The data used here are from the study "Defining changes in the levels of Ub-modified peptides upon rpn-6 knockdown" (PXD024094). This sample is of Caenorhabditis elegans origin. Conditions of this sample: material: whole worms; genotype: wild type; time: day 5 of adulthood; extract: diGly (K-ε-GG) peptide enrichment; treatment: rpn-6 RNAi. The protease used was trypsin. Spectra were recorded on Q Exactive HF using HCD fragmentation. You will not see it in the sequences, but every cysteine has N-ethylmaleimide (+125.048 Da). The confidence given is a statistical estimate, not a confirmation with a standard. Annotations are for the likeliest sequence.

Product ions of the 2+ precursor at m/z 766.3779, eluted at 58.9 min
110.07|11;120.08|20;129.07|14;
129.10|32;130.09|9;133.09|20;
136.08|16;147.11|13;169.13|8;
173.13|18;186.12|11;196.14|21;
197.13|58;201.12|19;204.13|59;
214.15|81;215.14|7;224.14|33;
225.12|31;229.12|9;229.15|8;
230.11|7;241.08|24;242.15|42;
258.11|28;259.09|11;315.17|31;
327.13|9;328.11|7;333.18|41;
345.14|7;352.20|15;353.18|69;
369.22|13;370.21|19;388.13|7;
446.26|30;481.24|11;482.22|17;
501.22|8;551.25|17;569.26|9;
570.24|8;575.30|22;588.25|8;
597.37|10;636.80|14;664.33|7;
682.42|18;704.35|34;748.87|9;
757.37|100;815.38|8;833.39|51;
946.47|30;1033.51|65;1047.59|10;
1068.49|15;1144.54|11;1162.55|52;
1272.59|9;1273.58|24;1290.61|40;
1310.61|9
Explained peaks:
- y1 +K, 147.11
- y2 +G, 204.13
- y3 +E, 333.18
- y4 +I, 446.26
- y5 +E, 575.30
- y6 +E, 704.35
- y7 +E, 833.39
- y8 +L, 946.47
- y9 +S, 1033.51
- y10 +E, 1162.55
- y11 +Q, 1290.61
- b2 +QL, 242.15
- b3 +Q, 370.21
- y1-H2O, 129.10
- y1-NH3, 130.09
- y2-H2O, 186.12
- y3-H2O, 315.17
- y7-H2O, 815.38
- y10-H2O, 1144.54
- y11-H2O, 1272.59
- y11-NH3, 1273.58
- y11-H2O++, 636.80
- b2-H2O, 224.14
- b2-NH3, 225.12
- b3-H2O, 352.20
- b3-NH3, 353.18
- b4-H2O, 481.24
- b4-NH3, 482.22
- b5-NH3, 569.26
- b9-H2O, 1068.49
- b11-H2O, 1310.61
- a2, 214.15
- p-H2O++, 757.37
- SL-CO internal, 173.13
- SL internal, 201.12
- QE-CO internal, 230.11
- EE-H2O internal, 241.08
- QE internal, 258.11
- EE internal, 259.09
- QES-H2O internal, 327.13
- QES internal, 345.14
- EEE internal, 388.13
- LEEE internal, 501.22
Plausible peptides:
1) QLQESLEEEIEGK 99%
Mods: none; Chemical formula: C64H106N16O27; Intensity explained: 80%; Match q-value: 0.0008; Protein's organism: Caenorhabditis elegans; Precursor neutral mass: 1530.741 Da; Specificity: one end was not made by the enzyme; Order not fixed by the main ion series: Q1-L2